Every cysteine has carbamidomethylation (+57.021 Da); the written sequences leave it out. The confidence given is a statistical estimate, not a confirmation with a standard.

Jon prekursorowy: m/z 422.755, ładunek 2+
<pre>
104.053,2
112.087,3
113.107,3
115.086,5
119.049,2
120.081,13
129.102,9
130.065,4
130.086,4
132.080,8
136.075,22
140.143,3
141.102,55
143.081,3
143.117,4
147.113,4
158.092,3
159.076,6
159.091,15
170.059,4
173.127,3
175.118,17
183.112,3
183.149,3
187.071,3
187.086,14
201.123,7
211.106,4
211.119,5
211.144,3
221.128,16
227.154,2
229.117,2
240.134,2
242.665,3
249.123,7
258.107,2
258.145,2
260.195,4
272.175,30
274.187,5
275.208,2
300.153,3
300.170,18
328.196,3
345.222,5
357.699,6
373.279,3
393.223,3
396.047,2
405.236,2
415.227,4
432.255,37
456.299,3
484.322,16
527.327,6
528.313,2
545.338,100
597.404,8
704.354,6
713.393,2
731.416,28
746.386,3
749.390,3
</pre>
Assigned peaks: 175.12 y1+ +R | 345.22 y3+ +GL | 432.26 y4+ +S | 545.34 y5+ +I | 731.42 y6+ +W | 300.17 b2+ +IW | 158.09 y1-NH3+ | 328.20 y3-NH3+ | 415.23 y4-NH3+ | 527.33 y5-H2O+ | 528.31 y5-NH3+ | 357.70 y6-NH3++ | 272.18 a2+ | 173.13 int IS-CO | 183.11 int IS-H2O | 201.12 int IS | 240.13 int ISG-H2O | 258.15 int ISG | 112.09 imm. R-NH3 | 159.09 imm. W
Peptide: IWISGLR (0.80); or LWLSGLR (0.20)
The sequence fits with Ile and with Leu.

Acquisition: Sample: Actinia fragacea. Recorded for this sample: material: nematocysts; extract: SDT buffer protein extract, trypsin digest. The digesting enzyme was trypsin. Spectrometer: Q Exactive HF.